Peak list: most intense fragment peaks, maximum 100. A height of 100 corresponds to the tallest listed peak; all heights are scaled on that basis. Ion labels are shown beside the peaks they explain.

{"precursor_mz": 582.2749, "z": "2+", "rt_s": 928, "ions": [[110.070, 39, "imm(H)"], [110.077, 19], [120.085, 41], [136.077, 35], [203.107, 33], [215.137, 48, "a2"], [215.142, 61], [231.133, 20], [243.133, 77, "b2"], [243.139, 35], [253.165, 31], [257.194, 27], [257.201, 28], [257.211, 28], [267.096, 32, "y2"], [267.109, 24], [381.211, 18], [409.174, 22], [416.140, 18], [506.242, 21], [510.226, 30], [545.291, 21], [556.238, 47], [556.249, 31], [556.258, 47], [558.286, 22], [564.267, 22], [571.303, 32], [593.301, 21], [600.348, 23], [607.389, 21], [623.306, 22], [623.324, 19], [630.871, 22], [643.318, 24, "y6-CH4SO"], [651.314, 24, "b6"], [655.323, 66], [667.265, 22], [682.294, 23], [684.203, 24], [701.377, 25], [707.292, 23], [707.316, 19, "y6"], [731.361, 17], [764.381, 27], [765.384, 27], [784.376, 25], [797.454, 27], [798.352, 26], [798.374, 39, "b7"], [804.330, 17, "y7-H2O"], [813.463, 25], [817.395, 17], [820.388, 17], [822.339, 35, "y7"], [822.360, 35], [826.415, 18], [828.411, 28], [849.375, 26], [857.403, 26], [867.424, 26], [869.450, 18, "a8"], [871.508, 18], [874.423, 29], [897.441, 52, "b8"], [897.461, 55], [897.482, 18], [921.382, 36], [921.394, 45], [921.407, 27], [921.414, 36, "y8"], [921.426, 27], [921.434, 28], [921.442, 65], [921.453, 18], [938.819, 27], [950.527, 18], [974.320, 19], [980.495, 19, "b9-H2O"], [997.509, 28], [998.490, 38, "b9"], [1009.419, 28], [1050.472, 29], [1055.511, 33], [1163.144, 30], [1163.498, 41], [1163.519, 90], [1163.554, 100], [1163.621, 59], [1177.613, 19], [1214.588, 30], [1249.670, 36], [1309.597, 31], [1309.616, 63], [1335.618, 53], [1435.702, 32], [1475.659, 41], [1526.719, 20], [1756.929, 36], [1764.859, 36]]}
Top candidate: LEVDGHFVTM(ox)
Probability: 99%
Modifications: oxidation on M10; Formula: C51H78N12O17S; Calculated mass: 1162.5329 Da; Intensity explained: 16%; Bonds covered: 7 of 9; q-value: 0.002; Protein match: Ras-related protein Rab-9A (RAB9A, P51151); Residues: 49-58; Neutral mass: 1162.535 Da

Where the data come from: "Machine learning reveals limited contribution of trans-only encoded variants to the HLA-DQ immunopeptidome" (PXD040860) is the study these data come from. The origin of the sample is Homo sapiens. Experimental condition: run type: fraction series; strain: IHW09084; material: HLA-homozygous B lymphoblastoid cells; medium: RPMI with 15% fetal bovine serum and sodium pyruvate; extract: HLA-DQ-bound peptides (SPVL3 antibody affinity eluate); fraction: RP-HPLC fraction 22. No digest: the peptides were measured without adding a protease. Source instrument: TripleTOF 5600.